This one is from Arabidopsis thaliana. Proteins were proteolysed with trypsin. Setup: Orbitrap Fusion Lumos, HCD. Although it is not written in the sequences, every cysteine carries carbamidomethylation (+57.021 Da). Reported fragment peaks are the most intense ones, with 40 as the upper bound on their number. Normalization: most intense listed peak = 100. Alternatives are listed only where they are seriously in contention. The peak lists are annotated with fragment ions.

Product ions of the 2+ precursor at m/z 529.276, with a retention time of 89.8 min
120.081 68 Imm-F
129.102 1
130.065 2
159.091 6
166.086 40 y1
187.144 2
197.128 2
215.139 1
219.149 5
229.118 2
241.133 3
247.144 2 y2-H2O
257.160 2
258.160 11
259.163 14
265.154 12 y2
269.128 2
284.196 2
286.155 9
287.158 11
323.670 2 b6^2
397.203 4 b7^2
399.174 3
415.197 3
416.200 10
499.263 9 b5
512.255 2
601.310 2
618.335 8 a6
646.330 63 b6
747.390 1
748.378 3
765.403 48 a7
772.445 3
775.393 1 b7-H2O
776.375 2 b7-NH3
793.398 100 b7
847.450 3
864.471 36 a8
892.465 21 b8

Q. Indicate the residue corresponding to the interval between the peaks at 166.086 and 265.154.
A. The distance between the peaks is 99.068, which fits the residue mass of valine (V), 99.068.

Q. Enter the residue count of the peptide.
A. 9 residues in total.

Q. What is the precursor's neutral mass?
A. It comes to 1056.537 Da, via (m/z − 1.00728) × 2.

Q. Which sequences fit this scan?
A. RPSSAFFVF (0.98)

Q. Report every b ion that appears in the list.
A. b5, b6, b7 and b8.

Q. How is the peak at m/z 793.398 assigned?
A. You are looking at b7 at m/z 793.398, which corresponds to the first 7 residues (RPSSAFF), charge 1+.